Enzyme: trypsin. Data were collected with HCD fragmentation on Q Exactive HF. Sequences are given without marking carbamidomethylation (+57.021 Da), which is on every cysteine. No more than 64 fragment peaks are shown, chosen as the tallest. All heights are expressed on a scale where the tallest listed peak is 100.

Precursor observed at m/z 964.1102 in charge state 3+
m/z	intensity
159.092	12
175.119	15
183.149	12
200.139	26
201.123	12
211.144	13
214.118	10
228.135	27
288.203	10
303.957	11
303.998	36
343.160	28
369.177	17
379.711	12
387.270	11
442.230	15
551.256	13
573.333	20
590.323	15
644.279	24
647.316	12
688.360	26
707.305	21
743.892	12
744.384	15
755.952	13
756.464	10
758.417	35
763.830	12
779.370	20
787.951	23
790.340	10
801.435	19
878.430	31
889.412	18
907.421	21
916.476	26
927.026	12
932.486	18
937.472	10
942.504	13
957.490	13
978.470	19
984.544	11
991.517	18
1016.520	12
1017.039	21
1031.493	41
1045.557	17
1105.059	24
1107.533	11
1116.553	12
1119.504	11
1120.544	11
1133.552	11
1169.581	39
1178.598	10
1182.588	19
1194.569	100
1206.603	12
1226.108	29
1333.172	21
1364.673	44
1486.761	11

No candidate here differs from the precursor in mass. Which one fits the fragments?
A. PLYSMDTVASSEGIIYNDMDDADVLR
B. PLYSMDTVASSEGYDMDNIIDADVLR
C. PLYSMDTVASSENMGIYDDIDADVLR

C, sequence PLYSMDTVASSENMGIYDDIDADVLR.

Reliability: confident
Ion assignments:
y(10)+ 1194.569
y(12)+ 1364.673
y(9)+ 1031.493
y(6)+ 688.360
y(8)+ 916.476
b(8)+ 907.421
b(6)+ 707.305
y(5)+ 573.333
b(9)+ 978.470
y(7)+ 801.435
b(8)-H2O+ 889.412
y(1)+ 175.119
b(2)+ 211.144
a(2)+ 183.149
y(3)+ 387.270
y(2)+ 288.203
b(7)-H2O+ 790.340